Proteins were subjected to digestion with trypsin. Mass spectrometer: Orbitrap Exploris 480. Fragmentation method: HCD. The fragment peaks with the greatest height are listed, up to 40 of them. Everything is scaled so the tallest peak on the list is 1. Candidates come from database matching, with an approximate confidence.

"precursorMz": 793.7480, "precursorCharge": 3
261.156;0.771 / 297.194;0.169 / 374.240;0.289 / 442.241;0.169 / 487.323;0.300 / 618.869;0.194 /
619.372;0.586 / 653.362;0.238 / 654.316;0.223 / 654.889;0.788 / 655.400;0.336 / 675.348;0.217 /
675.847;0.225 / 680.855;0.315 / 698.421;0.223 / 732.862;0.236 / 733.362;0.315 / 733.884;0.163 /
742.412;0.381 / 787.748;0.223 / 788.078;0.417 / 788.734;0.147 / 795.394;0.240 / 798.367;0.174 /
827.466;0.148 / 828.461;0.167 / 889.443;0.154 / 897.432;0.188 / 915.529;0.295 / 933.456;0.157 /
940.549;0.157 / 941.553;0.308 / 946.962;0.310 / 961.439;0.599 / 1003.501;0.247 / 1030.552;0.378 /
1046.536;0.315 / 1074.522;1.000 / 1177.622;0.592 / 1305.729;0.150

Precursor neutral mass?
The value is 2378.222 Da, the product of (m/z − 1.00728) and 3.

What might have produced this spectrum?
EVGRPDGSYIKFDGNSAVLINK
Confidence: near certain, 99%

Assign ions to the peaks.
y2 (261.156); y3 (374.240); y4 (487.323); y9 (915.529); y10 (1030.552); y11 (1177.622); y12 (1305.729); y12^2+ (653.362); b4 (442.241); b6 (654.316); b8 (798.367); b9 (961.439); b10 (1074.522); b12^2+ (675.348); b13^2+ (732.862); b17^2+ (897.432); b18^2+ (946.962); b19^2+ (1003.501); precursor-H2O^3+ (787.748); precursor-NH3^3+ (788.078); b12^2+ M+1 (675.847); b13^2+ M+1 (733.362)

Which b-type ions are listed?
b4, b6, b8, b9, b10, b12, b13, b17, b18 and b19.

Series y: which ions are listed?
y2, y3, y4, y9, y10, y11 and y12.

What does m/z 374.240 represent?
The peak at m/z 374.240 comes from y3, that is, the last 3 residues (INK), charge 1+.